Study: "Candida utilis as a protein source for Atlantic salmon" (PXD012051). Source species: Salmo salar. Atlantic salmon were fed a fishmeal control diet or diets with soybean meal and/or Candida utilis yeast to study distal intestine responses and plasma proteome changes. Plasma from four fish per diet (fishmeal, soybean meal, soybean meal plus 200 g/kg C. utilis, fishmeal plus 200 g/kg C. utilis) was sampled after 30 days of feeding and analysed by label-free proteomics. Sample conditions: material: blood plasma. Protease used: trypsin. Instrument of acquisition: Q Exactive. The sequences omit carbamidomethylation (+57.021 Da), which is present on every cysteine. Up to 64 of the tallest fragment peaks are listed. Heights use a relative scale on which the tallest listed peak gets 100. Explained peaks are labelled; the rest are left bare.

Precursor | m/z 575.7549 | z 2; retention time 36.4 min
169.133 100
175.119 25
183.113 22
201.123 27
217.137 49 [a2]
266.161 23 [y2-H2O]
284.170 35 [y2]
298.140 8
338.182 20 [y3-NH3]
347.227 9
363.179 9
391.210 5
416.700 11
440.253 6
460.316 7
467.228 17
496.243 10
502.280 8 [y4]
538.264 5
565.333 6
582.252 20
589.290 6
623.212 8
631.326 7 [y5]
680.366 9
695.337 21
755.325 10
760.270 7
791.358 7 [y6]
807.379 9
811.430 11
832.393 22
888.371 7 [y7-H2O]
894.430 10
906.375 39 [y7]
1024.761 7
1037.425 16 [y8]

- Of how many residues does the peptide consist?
  9 residues long.

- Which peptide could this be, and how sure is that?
  LMDCEFAHK
Match confidence: 99%
Alternative assignments: none